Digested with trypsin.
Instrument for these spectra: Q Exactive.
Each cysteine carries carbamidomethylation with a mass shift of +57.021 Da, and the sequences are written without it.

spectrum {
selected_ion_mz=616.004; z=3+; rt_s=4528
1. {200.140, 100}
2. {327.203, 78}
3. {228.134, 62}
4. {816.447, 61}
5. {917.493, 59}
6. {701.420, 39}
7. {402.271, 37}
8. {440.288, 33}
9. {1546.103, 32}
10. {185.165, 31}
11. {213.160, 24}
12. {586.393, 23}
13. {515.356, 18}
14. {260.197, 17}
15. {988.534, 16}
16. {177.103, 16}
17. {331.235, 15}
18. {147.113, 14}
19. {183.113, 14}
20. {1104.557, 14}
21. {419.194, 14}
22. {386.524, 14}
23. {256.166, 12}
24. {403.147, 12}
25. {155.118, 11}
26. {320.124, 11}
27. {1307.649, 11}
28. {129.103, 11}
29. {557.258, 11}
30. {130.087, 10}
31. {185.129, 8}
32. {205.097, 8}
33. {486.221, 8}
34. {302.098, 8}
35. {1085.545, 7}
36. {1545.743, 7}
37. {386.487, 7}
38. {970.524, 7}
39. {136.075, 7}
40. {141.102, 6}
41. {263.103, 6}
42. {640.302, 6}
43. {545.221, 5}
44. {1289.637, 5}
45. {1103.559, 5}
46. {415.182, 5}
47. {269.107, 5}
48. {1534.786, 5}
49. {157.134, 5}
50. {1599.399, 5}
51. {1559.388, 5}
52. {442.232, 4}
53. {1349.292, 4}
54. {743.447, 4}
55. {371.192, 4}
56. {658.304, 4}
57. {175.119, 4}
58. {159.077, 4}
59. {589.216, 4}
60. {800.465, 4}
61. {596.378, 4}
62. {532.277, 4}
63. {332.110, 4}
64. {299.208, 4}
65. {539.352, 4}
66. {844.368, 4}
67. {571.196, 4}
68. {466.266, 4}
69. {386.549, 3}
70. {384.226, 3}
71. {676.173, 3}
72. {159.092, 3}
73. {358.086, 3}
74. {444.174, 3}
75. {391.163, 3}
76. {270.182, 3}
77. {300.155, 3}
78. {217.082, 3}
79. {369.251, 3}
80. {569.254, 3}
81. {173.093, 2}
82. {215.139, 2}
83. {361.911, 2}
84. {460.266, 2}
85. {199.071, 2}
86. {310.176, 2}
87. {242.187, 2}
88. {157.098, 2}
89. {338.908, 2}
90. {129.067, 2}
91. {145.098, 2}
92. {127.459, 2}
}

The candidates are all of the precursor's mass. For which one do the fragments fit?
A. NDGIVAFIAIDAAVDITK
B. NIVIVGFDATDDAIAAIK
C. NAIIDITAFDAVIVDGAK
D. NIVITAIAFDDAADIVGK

B
The matched b and y ions number 1 for A, 18 for B, 2 for C and 4 for D.

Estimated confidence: near certain, 99%
Peaks accounted for: 147.11 -> y1, 260.20 -> y2, 331.24 -> y3, 402.27 -> y4, 515.36 -> y5, 586.39 -> y6, 701.42 -> y7, 816.45 -> y8, 917.49 -> y9, 988.53 -> y10, 1103.56 -> y11, 1307.65 -> y13, 228.13 -> b2, 327.20 -> b3, 440.29 -> b4, 539.35 -> b5, 596.38 -> b6, 743.45 -> b7, 129.10 -> y1-18, 130.09 -> y1-17, 242.19 -> y2-18, 970.52 -> y10-18, 1085.55 -> y11-18, 1289.64 -> y13-18, 310.18 -> b3-17, 200.14 -> a2, 299.21 -> a3, 145.10 -> int(AT-28), 157.10 -> int(VG), 157.13 -> int(AI-28), 173.09 -> int(AT), 177.10 -> int(GF-28), 185.13 -> int(AI), 185.17 -> int(IV-28), 199.07 -> int(TD-18), 205.10 -> int(GF), 213.16 -> int(IV), 217.08 -> int(TD), 256.17 -> int(AIA), 263.10 -> int(FD), 270.18 -> int(IVG), 300.16 -> int(DAI), 302.10 -> int(DDA), 320.12 -> int(GFD), 332.11 -> int(TDD), 369.25 -> int(VIVG), 371.19 -> int(DAIA), 391.16 -> int(GFDA), 403.15 -> int(DATD), 415.18 -> int(DDAI), 419.19 -> int(VGFD)